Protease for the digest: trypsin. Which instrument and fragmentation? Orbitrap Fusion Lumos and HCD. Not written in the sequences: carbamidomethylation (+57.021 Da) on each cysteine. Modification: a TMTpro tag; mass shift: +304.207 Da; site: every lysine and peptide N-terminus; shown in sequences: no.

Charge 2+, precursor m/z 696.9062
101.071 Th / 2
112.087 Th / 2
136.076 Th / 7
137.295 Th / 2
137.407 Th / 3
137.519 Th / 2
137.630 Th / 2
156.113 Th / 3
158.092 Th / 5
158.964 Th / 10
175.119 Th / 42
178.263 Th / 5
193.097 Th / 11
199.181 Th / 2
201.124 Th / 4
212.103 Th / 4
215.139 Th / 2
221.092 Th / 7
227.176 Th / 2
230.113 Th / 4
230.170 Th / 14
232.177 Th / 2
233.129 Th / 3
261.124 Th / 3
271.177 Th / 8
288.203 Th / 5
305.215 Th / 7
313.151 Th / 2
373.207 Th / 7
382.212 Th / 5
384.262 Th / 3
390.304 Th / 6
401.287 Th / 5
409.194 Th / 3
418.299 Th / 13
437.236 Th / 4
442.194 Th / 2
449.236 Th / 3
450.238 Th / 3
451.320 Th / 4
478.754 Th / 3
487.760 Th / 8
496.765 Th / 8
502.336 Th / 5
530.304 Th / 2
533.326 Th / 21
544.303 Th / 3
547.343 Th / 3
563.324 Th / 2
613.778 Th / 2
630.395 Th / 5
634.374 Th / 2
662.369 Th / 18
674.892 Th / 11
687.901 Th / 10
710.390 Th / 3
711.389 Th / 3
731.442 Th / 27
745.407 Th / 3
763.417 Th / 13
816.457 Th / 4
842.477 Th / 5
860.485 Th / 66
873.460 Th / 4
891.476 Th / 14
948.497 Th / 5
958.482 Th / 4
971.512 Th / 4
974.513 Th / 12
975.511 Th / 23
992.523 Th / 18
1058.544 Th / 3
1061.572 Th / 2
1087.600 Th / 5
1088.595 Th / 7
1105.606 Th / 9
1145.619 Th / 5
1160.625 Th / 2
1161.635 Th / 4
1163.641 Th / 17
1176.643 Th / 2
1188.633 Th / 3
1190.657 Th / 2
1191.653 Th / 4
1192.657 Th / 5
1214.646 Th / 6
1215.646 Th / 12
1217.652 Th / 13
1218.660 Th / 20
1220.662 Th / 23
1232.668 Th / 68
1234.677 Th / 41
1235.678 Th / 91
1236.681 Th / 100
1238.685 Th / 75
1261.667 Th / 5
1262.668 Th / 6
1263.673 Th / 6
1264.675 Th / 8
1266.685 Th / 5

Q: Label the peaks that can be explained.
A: 101.07 (Imm-Q); 112.09 (Imm-R-17); 158.09 (y1-17); 175.12 (y1); 271.18 (y2-17); 288.20 (y2); 305.22 (whole tag); 384.26 (y3-17); 390.30 (a1); 401.29 (y3); 418.30 (b1); 502.34 (y4); 533.33 (b2); 630.40 (y5); 634.37 (a3); 662.37 (b3); 687.90 (parent-18^2+); 731.44 (y6); 745.41 (b4-18); 763.42 (b4); 842.48 (y7-18); 860.49 (y7); 873.46 (b5-18); 891.48 (b5); 958.48 (y8-17); 974.51 (b6-18); 975.51 (y8); 992.52 (b6); 1087.60 (b7-18); 1105.61 (b7)

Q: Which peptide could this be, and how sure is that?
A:
- LDETQTLLR (prob. 0.99)

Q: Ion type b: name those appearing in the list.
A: b1, b2, b3, b4, b5, b6 and b7.